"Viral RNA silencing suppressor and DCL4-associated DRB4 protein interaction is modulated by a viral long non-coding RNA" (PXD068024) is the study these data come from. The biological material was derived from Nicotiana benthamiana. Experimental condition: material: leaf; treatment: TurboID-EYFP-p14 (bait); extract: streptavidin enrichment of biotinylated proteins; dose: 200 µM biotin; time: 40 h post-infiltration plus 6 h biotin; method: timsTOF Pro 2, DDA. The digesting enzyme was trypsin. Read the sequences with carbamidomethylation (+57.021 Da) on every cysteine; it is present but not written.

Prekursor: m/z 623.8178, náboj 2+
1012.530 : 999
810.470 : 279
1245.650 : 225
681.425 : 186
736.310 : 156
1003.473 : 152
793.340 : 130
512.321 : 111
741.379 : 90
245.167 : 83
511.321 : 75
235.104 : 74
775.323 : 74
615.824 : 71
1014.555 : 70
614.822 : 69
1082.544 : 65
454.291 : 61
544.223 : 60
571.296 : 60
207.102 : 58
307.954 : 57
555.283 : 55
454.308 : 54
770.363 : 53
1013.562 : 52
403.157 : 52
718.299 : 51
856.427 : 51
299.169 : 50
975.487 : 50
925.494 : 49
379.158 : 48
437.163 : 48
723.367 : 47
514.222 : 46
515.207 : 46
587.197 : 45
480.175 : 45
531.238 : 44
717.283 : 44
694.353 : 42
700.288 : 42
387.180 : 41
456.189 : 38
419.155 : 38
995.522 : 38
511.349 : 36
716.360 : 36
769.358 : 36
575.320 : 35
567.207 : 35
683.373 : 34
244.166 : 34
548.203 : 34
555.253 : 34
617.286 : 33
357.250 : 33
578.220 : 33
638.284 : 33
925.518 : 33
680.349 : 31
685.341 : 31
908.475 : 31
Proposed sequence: SFSDEGLGPIPK - 0.99
PTMs: none; Formula: C56H87N13O19; Theoretical neutral mass: 1245.6241 Da; Explained intensity: 54%; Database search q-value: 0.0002; Order not shown by the fragments: S1-F2, G6-L7, P11-K12
Marked peaks: 235.104 (b2) | 244.166 (y2) | 357.250 (y3) | 419.155 (b4-H2O) | 437.163 (b4) | 454.308 (y4) | 511.321 (y5) | 548.203 (b5-H2O) | 571.296 (y11-H2O^2+) | 614.822 (prec-H2O^2+) | 681.425 (y7) | 718.299 (b7-H2O) | 736.310 (b7) | 775.323 (b8-H2O) | 793.340 (b8) | 810.470 (y8) | 908.475 (y9-NH3) | 925.494 (y9) | 995.522 (y10-NH3) | 1003.473 (b10) | 1012.530 (y10)